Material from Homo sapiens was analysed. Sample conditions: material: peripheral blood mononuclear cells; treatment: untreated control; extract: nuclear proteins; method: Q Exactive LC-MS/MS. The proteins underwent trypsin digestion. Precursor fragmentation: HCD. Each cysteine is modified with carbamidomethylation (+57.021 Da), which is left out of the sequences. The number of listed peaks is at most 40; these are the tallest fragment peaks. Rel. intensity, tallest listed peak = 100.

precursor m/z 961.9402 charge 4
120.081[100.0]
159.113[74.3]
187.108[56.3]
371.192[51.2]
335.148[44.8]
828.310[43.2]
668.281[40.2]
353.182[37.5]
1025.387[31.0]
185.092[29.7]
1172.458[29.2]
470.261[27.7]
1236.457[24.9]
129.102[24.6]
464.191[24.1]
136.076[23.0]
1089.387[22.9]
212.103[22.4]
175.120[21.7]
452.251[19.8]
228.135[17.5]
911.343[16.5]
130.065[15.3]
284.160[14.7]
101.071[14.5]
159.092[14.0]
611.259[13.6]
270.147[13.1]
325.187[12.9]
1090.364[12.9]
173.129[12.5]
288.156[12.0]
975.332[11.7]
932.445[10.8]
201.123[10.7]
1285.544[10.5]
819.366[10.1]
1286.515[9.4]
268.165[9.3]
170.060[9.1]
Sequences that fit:
1) SVTTVQWENSFVSVYSKDNPNLLFNM[Oxidation]CGFECR | 90%
PTMs: oxidation on M26; Calculated mass: 3843.7331 Da; Intensity explained: 79%; Source protein: Pre-mRNA-processing-splicing factor 8 (PRPF8, Q6P2Q9); Residues: 1164-1195; Organism: Homo sapiens
Peak labels: 101.071 is immonium Q; 120.081 is immonium F; 136.076 is immonium Y; 159.092 is immonium W; 159.113 is a2; 173.129 is int(VT-CO); 175.120 is y1; 187.108 is b2; 201.123 is int(VT); 212.103 is int(NP); 228.135 is int(VQ); 270.147 is b3-H2O; 288.156 is b3; 325.187 is int(PNL); 335.148 is y2; 371.192 is b4-H2O; 464.191 is y3; 470.261 is b5-H2O; 611.259 is y4; 668.281 is y5; 828.310 is y6; 911.343 is y7-CH4SO; 1025.387 is y8-CH4SO; 1089.387 is y8; 1172.458 is y9-CH4SO; 1236.457 is y9; 1285.544 is y10-CH4SO